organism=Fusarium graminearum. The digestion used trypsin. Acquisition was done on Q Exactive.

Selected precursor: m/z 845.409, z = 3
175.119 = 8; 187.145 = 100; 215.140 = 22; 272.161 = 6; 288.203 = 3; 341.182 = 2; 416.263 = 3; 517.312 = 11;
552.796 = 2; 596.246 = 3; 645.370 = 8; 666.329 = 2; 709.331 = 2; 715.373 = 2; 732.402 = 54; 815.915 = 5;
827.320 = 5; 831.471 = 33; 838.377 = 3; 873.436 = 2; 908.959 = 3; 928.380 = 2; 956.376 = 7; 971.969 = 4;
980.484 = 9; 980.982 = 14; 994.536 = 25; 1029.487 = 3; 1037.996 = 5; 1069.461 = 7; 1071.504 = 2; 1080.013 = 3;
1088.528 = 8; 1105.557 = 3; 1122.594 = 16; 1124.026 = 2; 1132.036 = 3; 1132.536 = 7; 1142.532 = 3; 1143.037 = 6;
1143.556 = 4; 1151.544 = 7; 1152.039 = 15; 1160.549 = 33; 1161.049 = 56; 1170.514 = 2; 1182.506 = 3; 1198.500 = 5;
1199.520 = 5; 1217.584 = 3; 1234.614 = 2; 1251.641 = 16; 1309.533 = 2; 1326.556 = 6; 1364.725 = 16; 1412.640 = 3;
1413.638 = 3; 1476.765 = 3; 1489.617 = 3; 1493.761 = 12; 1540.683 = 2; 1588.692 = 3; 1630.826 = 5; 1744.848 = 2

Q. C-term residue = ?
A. That is arginine (R).

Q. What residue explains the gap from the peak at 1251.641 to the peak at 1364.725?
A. With a residue mass of 113.084, leucine or isoleucine (L/I) matches the gap of 113.084.

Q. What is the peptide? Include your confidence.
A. TLGSTDGSANHELEQYVSQTQIR (prob. 0.99)

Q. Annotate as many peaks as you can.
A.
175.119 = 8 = y1; 187.145 = 100 = a2; 215.140 = 22 = b2; 272.161 = 6 = b3; 288.203 = 3 = y2; 341.182 = 2 = b4-H2O; 416.263 = 3 = y3; 517.312 = 11 = y4;
552.796 = 2 = y9-H2O++; 596.246 = 3 = ?; 645.370 = 8 = y5; 666.329 = 2 = ?; 709.331 = 2 = ?; 715.373 = 2 = y6-NH3; 732.402 = 54 = y6; 815.915 = 5 = y13++;
827.320 = 5 = ?; 831.471 = 33 = y7; 838.377 = 3 = ?; 873.436 = 2 = ?; 908.959 = 3 = ?; 928.380 = 2 = ?; 956.376 = 7 = ?; 971.969 = 4 = y17-NH3++;
980.484 = 9 = y17++; 980.982 = 14 = y17++ iso1; 994.536 = 25 = y8; 1029.487 = 3 = y18-NH3++; 1037.996 = 5 = y18++; 1069.461 = 7 = ?; 1071.504 = 2 = ?; 1080.013 = 3 = y19-NH3++;
1088.528 = 8 = y19++; 1105.557 = 3 = y9-NH3; 1122.594 = 16 = y9; 1124.026 = 2 = b21++; 1132.036 = 3 = y20++; 1132.536 = 7 = y20++ iso1; 1142.532 = 3 = ?; 1143.037 = 6 = ?;
1143.556 = 4 = ?; 1151.544 = 7 = y21-H2O++; 1152.039 = 15 = y21-NH3++; 1160.549 = 33 = y21++; 1161.049 = 56 = y21++ iso1; 1170.514 = 2 = b12; 1182.506 = 3 = ?; 1198.500 = 5 = ?;
1199.520 = 5 = ?; 1217.584 = 3 = ?; 1234.614 = 2 = y10-NH3; 1251.641 = 16 = y10; 1309.533 = 2 = ?; 1326.556 = 6 = ?; 1364.725 = 16 = y11; 1412.640 = 3 = b14;
1413.638 = 3 = b14 iso1; 1476.765 = 3 = ?; 1489.617 = 3 = ?; 1493.761 = 12 = y12; 1540.683 = 2 = b15; 1588.692 = 3 = ?; 1630.826 = 5 = y13; 1744.848 = 2 = ?

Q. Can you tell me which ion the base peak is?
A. m/z 187.145 is labelled a2, which refers to the first 2 residues (TL), charge 1+, minus CO.